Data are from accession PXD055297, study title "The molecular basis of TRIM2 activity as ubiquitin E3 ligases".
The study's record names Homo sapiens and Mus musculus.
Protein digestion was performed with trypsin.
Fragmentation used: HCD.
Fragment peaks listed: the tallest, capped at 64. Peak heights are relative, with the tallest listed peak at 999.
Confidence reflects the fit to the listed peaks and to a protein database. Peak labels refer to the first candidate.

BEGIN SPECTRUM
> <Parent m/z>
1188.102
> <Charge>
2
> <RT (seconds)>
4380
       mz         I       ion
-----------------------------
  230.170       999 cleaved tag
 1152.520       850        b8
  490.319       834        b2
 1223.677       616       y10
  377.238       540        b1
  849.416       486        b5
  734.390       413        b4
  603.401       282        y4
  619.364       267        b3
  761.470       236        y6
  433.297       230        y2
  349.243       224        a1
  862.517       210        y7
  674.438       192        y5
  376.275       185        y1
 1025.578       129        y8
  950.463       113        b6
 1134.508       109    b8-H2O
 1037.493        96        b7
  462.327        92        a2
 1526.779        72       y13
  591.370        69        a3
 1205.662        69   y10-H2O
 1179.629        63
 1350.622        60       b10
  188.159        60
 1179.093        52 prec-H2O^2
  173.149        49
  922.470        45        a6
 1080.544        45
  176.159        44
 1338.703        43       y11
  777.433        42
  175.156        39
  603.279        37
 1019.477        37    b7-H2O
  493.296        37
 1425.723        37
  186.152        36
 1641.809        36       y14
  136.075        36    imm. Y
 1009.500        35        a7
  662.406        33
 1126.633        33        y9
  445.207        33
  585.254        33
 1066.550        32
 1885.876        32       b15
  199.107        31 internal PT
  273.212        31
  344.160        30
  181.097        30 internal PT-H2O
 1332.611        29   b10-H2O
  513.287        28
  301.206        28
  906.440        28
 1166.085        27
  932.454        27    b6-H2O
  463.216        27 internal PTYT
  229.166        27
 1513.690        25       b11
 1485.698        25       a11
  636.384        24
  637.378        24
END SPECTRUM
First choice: [TMT6plex]-FLEDDTSDPTYTSALGGK[TMT6plex]
Estimated probability: 99%
Mods: a TMT 6/10/11-plex tag on the N-terminus and a TMT 6/10/11-plex tag on K18 | Molecular formula: C99[13C]8H165N21[15N]2O37 | Explained intensity: 90% | Cleavages seen: 17 of 17 | Residues whose order the peaks leave open: none